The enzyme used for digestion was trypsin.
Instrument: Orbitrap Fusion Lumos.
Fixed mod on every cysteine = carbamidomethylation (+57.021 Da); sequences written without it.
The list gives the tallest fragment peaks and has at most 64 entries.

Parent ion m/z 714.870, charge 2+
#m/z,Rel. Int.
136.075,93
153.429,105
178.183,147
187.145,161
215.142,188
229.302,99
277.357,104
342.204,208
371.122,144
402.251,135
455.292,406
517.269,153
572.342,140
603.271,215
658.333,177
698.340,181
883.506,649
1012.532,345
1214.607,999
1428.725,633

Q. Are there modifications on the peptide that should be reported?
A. Yes, report deamidation on N3.

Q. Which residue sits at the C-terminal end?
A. The residue is arginine (R).

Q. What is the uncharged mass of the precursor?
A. Mass (neutral) 1427.725 Da, computed as (m/z − 1.00728) × 2.

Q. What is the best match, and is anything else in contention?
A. LTN[Deamidated]SEGIPVDNLR (0.98)

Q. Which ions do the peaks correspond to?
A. 187.145 (a2); 215.142 (b2); 402.251 (y3); 517.269 (y4); 603.271 (b6); 658.333 (y12^2); 698.340 (b7-H2O); 883.506 (y8); 1012.532 (y9); 1214.607 (y11)

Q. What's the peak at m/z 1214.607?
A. That peak, m/z 1214.607, is y11: the last 11 residues (NSEGIPVDNLR), charge 1+.

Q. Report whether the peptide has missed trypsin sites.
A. No.

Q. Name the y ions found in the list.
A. y3, y4, y8, y9, y11 and y12.

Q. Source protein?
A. Filamin-A (cher, Q9VEN1), residues 1067 to 1079.